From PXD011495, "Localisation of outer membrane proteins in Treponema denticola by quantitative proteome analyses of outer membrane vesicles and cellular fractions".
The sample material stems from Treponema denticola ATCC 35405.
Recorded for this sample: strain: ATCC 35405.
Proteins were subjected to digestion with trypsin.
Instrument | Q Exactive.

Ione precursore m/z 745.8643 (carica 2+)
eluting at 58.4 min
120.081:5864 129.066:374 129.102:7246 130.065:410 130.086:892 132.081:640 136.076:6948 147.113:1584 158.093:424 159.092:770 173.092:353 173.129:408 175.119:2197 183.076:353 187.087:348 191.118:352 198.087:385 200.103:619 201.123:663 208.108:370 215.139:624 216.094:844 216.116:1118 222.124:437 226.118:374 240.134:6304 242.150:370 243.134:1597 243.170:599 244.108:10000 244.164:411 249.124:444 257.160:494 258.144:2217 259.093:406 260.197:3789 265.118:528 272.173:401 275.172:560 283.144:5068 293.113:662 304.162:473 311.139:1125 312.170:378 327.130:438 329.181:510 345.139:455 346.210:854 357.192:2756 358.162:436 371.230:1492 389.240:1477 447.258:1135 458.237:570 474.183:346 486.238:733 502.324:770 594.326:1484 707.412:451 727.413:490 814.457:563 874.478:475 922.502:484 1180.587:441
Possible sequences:
1) FYEESQIFTAQK (confidence 0.99)
Elemental formula: C69H99N15O22 | Explained intensity: 44% | Species: Treponema denticola | Measured neutral mass: 1489.714 Da
Interpreted peaks: 120.081 -> F immonium, 129.102 -> y1-H2O, 130.086 -> y1-NH3, 136.076 -> Y immonium, 147.113 -> y1, 257.160 -> y2-H2O, 258.144 -> y2-NH3, 275.172 -> y2, 283.144 -> a2, 311.139 -> b2, 327.130 -> internal ESQ-H2O, 329.181 -> y3-NH3, 345.139 -> internal ESQ, 346.210 -> y3, 447.258 -> y4, 474.183 -> internal EESQ, 594.326 -> y5, 707.412 -> y6, 922.502 -> y8, 1180.587 -> y10